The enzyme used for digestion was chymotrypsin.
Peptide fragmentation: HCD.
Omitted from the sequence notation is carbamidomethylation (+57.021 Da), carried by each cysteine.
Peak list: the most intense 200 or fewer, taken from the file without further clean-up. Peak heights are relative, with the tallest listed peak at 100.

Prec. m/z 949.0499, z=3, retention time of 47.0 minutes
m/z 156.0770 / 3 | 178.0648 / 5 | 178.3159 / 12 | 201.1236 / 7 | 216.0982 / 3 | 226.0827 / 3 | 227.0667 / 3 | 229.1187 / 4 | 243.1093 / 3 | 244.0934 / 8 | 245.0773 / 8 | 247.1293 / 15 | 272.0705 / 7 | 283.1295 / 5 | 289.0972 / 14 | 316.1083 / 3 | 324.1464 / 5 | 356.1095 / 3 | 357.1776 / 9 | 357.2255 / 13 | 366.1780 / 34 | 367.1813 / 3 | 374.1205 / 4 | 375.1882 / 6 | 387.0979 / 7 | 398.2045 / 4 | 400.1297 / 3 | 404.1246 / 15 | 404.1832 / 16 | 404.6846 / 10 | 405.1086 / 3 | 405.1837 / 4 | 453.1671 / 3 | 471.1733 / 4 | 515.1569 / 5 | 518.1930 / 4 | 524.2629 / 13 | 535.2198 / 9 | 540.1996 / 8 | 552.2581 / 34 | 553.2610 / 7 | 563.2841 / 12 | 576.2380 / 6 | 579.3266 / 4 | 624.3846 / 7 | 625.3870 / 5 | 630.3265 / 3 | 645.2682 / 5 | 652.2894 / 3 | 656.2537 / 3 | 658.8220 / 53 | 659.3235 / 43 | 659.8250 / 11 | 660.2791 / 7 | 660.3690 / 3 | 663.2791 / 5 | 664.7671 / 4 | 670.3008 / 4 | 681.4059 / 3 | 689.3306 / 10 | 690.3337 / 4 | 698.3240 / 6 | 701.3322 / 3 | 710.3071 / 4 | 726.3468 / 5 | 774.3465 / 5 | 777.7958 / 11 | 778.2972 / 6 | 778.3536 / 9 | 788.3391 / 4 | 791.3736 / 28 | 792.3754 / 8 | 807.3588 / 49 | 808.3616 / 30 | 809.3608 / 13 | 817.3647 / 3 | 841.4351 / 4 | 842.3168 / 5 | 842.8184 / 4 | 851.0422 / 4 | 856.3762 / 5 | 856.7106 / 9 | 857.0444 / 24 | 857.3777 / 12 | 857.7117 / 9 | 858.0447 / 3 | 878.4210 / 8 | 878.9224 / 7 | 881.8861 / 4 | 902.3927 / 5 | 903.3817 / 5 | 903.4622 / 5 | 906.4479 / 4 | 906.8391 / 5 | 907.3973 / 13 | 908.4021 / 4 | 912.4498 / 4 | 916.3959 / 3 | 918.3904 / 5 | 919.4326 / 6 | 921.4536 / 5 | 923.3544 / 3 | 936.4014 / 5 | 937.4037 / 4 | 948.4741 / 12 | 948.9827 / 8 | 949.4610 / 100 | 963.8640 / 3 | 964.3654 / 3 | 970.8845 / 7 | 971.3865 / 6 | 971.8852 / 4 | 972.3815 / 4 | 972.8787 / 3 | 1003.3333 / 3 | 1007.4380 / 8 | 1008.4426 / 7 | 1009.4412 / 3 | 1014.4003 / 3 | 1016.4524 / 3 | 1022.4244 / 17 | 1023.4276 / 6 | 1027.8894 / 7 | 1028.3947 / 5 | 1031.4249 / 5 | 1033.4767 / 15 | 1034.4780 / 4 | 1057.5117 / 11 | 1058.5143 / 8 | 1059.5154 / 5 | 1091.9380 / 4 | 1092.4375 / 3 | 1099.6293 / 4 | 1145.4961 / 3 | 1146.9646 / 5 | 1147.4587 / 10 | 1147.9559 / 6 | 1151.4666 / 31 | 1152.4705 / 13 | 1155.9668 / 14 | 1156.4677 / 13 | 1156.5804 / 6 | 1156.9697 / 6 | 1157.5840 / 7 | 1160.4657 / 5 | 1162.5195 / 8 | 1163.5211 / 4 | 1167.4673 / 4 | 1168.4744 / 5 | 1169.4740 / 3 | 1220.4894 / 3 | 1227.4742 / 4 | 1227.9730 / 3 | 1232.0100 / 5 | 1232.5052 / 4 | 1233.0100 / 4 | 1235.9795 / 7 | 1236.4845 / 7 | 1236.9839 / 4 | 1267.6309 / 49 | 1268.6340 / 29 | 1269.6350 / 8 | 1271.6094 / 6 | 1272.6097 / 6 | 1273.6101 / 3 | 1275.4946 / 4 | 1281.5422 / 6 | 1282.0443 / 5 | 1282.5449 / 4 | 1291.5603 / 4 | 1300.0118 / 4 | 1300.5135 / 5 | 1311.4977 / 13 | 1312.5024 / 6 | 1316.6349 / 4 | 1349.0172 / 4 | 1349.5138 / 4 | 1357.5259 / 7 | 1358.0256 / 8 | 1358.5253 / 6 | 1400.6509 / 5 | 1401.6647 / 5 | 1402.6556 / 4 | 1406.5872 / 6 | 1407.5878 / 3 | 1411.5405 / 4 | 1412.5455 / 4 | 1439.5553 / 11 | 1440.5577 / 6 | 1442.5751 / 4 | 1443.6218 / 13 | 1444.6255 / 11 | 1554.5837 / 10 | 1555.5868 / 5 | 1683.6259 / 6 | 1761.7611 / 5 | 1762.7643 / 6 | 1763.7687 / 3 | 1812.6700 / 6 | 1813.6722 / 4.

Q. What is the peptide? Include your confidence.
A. VEHWPEEDECQDEENQKQCQDL (prob. 99%)

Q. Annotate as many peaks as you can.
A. 201.12 is a2; 216.10 is internal-QD-CO; 227.07 is internal-ED-H2O; 229.12 is b2; 243.11 is internal-NQ; 244.09 is internal-QD; 245.08 is internal-ED; 247.13 is y2; 289.10 is internal-CQ; 324.15 is internal-HW; 356.11 is internal-EED-H2O; 357.18 is y3-H2O; 366.18 is b3; 367.18 is b3 13C; 374.12 is internal-EED; 375.19 is y3; 387.10 is internal-DEC-H2O; 404.12 is internal-CQD; 405.11 is internal-DEC; 471.17 is internal-PEED; 518.19 is y4-NH3; 524.26 is a4; 535.22 is y4; 552.26 is b4; 553.26 is b4 13C; 576.24 is b9++; 645.27 is y5-H2O; 656.25 is b10++; 663.28 is y5; 774.35 is y6-NH3; 777.80 is b12++; 778.30 is b12++ 13C; 778.35 is b6; 791.37 is y6; 792.38 is y6 13C; 842.32 is b13++; 842.82 is b13++ 13C; 906.84 is b14++; 907.40 is b7; 908.40 is b7 13C; 919.43 is y7; 963.86 is b15++; 964.37 is b15++ 13C; 1016.45 is y8-NH3; 1022.42 is b8; 1023.43 is b8 13C; 1027.89 is b16++; 1028.39 is b16++ 13C; 1033.48 is y8; 1034.48 is y8 13C; 1091.94 is b17++; 1092.44 is b17++ 13C; 1145.50 is y9-NH3; 1146.96 is b18-H2O++; 1147.46 is b18-H2O++ 13C; 1147.96 is b18-H2O++ 13C2; 1151.47 is b9; 1152.47 is b9 13C; 1155.97 is b18++; 1156.47 is b18++ 13C; 1156.97 is b18++ 13C2; 1162.52 is y9; 1163.52 is y9 13C; 1227.47 is b19-NH3++; 1227.97 is b19-NH3++ 13C; 1235.98 is b19++; 1236.48 is b19++ 13C; 1236.98 is b19++ 13C2; 1291.56 is y10; 1300.01 is b20++; 1300.51 is b20++ 13C; 1311.50 is b10; 1312.50 is b10 13C; 1349.02 is b21-NH3++; 1349.51 is b21-NH3++ 13C; 1357.53 is b21++; 1358.03 is b21++ 13C; 1358.53 is b21++ 13C2; 1406.59 is y11; 1407.59 is y11 13C; 1439.56 is b11; 1440.56 is b11 13C; 1554.58 is b12; 1555.59 is b12 13C; 1683.63 is b13; 1812.67 is b14; 1813.67 is b14 13C

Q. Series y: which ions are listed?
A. y2, y3, y4, y5, y6, y7, y8, y9, y10 and y11.

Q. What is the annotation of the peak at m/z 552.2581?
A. The ion b4 gives the peak at m/z 552.2581; it corresponds to the first 4 residues (VEHW), charge 1+.

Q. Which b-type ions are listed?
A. b2, b3, b4, b6, b7, b8, b9, b10, b11, b12, b13, b14, b15, b16, b17, b18, b19, b20 and b21.

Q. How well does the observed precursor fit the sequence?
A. From the calculated m/z, 949.0486, an error of +1.4 ppm follows.